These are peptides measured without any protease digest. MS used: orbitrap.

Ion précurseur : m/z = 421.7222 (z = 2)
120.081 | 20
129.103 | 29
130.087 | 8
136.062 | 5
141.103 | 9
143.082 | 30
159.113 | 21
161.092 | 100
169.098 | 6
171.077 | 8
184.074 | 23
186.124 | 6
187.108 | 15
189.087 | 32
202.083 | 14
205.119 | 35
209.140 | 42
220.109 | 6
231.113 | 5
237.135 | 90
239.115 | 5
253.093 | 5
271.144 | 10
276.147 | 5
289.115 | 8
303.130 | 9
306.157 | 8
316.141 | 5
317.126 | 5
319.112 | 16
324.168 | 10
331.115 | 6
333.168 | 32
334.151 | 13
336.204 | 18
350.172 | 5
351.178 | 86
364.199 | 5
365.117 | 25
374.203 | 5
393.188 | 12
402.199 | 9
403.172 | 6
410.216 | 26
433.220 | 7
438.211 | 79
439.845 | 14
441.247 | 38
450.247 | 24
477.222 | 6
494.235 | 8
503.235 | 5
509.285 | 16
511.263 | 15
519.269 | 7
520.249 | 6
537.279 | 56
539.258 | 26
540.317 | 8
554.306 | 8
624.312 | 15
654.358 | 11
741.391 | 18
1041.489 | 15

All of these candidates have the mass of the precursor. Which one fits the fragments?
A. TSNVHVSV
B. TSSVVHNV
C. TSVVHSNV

A; TSNVHVSV.

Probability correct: 0.99
Fragment ions: 205.119 [y2], 441.247 [y4], 540.317 [y5], 654.358 [y6], 741.391 [y7], 189.087 [b2], 303.130 [b3], 402.199 [b4], 539.258 [b5], 187.108 [y2-H2O], 171.077 [b2-H2O], 161.092 [a2], 374.203 [a4], 511.263 [a5], 306.157 [HVS-H2O internal], 324.168 [HVS internal], 336.204 [VHV internal], 351.178 [NVH internal], 438.211 [SNVH internal], 450.247 [NVHV internal]